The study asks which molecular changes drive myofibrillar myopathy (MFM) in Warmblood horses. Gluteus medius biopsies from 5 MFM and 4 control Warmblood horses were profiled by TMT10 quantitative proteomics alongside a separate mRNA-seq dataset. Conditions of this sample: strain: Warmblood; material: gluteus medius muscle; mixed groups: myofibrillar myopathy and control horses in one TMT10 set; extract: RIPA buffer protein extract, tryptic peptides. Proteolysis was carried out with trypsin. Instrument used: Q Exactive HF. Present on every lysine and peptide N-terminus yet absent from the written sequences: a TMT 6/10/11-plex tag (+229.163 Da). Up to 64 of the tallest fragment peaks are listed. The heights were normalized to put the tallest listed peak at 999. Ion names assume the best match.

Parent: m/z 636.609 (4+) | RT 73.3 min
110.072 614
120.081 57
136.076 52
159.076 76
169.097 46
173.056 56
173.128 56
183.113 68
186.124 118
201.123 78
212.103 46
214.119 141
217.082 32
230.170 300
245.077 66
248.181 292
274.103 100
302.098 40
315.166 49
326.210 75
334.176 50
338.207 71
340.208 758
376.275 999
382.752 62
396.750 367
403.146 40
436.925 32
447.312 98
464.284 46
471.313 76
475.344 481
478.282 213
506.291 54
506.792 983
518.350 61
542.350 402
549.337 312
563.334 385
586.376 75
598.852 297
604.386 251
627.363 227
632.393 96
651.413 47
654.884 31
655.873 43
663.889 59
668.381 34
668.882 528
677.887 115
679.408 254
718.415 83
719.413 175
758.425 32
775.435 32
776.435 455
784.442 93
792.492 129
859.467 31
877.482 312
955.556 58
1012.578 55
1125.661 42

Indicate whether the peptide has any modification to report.
No, nothing to report.

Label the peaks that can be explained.
376.275 -> y1 +K | 475.344 -> y2 +V | 604.386 -> y3 +E | 719.413 -> y4 +D | 776.435 -> y5 +G | 877.482 -> y6 +T | 471.313 -> b3 +AGL | 542.350 -> b4 +A | 679.408 -> b5 +H | 340.208 -> b5++ | 792.492 -> b6 +L | 396.750 -> b6++ | 955.556 -> b7 +Y | 478.282 -> b7++ | 1012.578 -> b8 +G | 506.792 -> b8++ | 1125.661 -> b9 +I | 563.334 -> b9++ | 598.852 -> b10++ +A | 627.363 -> b11++ +G | 677.887 -> b12++ +T | 784.442 -> b14++ +VN | 586.376 -> y3-H2O | 758.425 -> y5-H2O | 859.467 -> y6-H2O | 668.882 -> b12-H2O++ | 718.415 -> b13-H2O++ | 775.435 -> b14-H2O++ | 651.413 -> a5 | 159.076 -> int(GT) | 173.056 -> int(GD) | 173.128 -> int(TV-CO) | 183.113 -> int(TV-H2O) | 186.124 -> int(VN-CO) | 201.123 -> int(TV) | 214.119 -> int(VN) | 217.082 -> int(DE-CO) | 245.077 -> int(DE) | 274.103 -> int(TGD) | 302.098 -> int(GDE) | 315.166 -> int(TVN) | 334.176 -> int(LYG) | 403.146 -> int(TGDE) | 110.072 -> H immonium | 136.076 -> Y immonium | 230.170 -> cleaved tag

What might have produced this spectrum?
AGLAHLYGIAGTVNVTGDEVK
Probability: 99%

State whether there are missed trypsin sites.
None present.

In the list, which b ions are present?
b3, b4, b5, b6, b7, b8, b9, b10, b11, b12 and b14.

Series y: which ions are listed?
y1, y2, y3, y4, y5 and y6.

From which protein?
Fructose-1,6-bisphosphatase isozyme 2 (FBP2, F6YTD3), residues 52 to 72; the same sequence is also encoded elsewhere (other genes: 1).